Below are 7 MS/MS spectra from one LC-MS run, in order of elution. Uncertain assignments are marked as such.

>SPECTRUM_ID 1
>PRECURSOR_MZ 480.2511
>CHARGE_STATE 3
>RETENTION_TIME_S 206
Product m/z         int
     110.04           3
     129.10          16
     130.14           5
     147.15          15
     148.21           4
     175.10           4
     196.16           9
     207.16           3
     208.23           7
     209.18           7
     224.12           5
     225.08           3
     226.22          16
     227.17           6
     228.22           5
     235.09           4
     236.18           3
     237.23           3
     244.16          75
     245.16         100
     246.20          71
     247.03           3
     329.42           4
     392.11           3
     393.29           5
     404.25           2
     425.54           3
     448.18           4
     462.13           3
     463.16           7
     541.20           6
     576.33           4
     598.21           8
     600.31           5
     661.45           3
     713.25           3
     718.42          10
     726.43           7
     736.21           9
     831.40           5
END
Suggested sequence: KGTAIELQGHNDR
Probability: 90%
Formula: C59H99N21O21; Precursor neutral mass: 1437.731 Da
Assigned peaks: 110.04 -> imm(H) | 175.10 -> y1 | 404.25 -> y3 | 598.21 -> y5 | 600.31 -> b6 | 713.25 -> b7 | 726.43 -> y6

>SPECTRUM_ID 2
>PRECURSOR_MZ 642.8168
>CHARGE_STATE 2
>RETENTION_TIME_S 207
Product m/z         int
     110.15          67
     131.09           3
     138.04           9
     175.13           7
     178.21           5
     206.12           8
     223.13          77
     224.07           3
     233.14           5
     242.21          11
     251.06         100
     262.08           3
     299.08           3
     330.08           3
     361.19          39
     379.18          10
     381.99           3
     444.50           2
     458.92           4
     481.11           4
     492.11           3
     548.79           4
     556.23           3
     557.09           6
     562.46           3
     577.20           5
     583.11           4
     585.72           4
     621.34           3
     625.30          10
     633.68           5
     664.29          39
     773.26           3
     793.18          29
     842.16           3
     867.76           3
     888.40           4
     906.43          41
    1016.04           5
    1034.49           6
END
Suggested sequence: HLQIESSNNSR
Probability: 99%
Formula: C51H85N19O20; Precursor neutral mass: 1283.619 Da
Assigned peaks: 175.13 -> y1 | 223.13 -> a2 | 233.14 -> b2-18 | 251.06 -> b2 | 262.08 -> y2 | 361.19 -> b3-18 | 379.18 -> b3 | 577.20 -> y5 | 621.34 -> b5 | 664.29 -> y6 | 793.18 -> y7 | 888.40 -> y8-18 | 906.43 -> y8 | 1034.49 -> y9

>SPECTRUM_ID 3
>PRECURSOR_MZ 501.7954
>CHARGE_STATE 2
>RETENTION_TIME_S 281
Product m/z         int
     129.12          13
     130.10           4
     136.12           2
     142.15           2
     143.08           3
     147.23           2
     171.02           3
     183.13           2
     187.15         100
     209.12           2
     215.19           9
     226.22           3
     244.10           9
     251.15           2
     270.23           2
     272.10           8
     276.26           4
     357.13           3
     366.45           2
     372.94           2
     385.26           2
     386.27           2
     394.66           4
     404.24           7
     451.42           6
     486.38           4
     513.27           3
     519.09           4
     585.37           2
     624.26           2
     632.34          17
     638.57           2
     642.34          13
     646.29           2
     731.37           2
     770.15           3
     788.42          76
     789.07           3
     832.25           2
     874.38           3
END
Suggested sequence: TIGVIDKEK
Probability: 99%
Formula: C44H79N11O15; Precursor neutral mass: 1001.576 Da
Assigned peaks: 129.12 -> y1-18 | 147.23 -> y1 | 187.15 -> a2 | 215.19 -> b2 | 244.10 -> a3 | 272.10 -> b3 | 276.26 -> y2 | 404.24 -> y3 | 451.42 -> y8^2 | 632.34 -> y5 | 731.37 -> y6 | 788.42 -> y7

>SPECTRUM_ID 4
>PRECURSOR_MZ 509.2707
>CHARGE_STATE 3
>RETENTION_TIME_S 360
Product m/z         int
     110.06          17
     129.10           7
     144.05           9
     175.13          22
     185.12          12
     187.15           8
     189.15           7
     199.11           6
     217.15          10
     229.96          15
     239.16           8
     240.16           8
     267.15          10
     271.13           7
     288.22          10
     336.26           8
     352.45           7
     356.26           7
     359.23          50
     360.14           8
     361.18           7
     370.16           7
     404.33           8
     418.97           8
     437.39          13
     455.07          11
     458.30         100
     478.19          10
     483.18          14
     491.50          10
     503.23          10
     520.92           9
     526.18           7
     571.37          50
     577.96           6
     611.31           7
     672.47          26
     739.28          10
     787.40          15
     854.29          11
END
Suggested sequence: DTHEKQDTLVALR
Probability: 99%
Formula: C64H108N20O23; Precursor neutral mass: 1524.790 Da
Assigned peaks: 110.06 -> imm(H) | 175.13 -> y1 | 189.15 -> a2 | 199.11 -> b2-18 | 217.15 -> b2 | 271.13 -> y2-17 | 288.22 -> y2 | 359.23 -> y3 | 360.14 -> y3 M+1 | 370.16 -> b6^2 | 437.39 -> y11^3 | 458.30 -> y4 | 478.19 -> b8^2 | 483.18 -> b4 | 503.23 -> prec-18^3 | 571.37 -> y5 | 577.96 -> y10-18^2 | 611.31 -> b5 | 672.47 -> y6 | 739.28 -> b6 | 787.40 -> y7 | 854.29 -> b7

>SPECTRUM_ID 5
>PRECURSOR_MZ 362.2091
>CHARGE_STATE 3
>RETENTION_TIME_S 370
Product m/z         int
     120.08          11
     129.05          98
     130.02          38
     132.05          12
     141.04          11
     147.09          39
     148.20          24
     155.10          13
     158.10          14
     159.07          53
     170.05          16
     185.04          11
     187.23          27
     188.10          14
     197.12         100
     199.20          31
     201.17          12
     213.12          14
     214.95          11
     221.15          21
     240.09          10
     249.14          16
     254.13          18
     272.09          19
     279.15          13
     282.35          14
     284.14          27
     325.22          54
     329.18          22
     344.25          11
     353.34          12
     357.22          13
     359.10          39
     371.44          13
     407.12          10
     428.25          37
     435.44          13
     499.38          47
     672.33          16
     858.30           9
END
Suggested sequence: ESLVIDRPR
Probability: 30%
Other contenders: LLWANKPDK 10%; ESLVLDRPR 10%
Precursor neutral mass: 1083.605 Da
Assigned peaks under the best match: 158.10 -> y1-17 | 214.95 -> y3^2 or b4^2 | 254.13 -> y2-18 | 272.09 -> y2 or y4^2 | 329.18 -> b6^2 or y5^2 | 407.12 -> b7^2 | 428.25 -> y3

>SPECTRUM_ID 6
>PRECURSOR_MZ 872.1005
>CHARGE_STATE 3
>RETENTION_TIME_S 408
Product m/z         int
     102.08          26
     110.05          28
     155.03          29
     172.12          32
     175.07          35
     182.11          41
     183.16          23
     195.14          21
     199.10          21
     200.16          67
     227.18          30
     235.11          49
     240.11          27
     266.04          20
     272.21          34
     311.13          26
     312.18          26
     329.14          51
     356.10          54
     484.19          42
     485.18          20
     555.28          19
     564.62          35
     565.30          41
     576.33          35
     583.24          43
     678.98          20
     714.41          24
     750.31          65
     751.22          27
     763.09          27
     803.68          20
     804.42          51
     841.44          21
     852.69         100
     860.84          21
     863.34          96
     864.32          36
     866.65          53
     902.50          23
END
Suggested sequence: QAEPEEKVPHLIDHQISSGENTR
Probability: 99%
Formula: C110H176N34O40; Precursor neutral mass: 2613.280 Da
Assigned peaks: 110.05 -> imm(H) | 172.12 -> a2 | 175.07 -> y1 | 182.11 -> b2-18 | 200.16 -> b2 | 311.13 -> b3-18 | 329.14 -> b3 | 555.28 -> b5 | 576.33 -> y5 | 678.98 -> y12^2 | 750.31 -> y7 | 751.22 -> y7 M+1 | 763.09 -> y20^3 | 803.68 -> b14-18^2 or y14^2 | 852.69 -> y15^2 | 863.34 -> y8 | 864.32 -> y8 M+1

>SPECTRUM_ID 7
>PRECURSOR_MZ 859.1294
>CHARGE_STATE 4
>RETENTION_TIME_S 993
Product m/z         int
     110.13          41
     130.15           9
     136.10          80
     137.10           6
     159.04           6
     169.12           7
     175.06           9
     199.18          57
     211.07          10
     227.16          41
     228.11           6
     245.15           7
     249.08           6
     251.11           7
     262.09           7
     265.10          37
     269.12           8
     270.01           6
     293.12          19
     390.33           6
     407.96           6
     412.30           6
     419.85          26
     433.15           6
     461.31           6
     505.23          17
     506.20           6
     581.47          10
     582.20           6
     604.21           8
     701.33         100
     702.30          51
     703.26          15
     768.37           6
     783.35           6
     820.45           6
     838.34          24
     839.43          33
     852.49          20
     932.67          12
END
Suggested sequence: LLYEDGDSDDDFWC[Carbamidomethyl]HMWSPLIHPVGWSR
Probability: 90%
Formula: C156H213N39O46S2; Precursor neutral mass: 3432.488 Da
Assigned peaks: 110.13 -> imm(H) | 136.10 -> imm(Y) | 159.04 -> imm(W) | 175.06 -> y1 | 199.18 -> a2 | 227.16 -> b2 | 245.15 -> y2-17 | 262.09 -> y2 | 390.33 -> b3 | 419.85 -> y7^2 | 505.23 -> y4 | 506.20 -> y4 M+1 | 581.47 -> y10^2 | 604.21 -> y5 | 701.33 -> y6 | 702.30 -> y6 M+1 | 783.35 -> y13^2 | 820.45 -> y7-18 | 838.34 -> y7

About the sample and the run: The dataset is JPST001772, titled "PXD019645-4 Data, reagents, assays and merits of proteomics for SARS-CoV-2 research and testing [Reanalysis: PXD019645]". Proteolysis was carried out with trypsin. The mass spectrometer used for acquisition was Orbitrap Fusion Lumos. Fragments were measured at unit resolution, so match them within 0.5 m/z.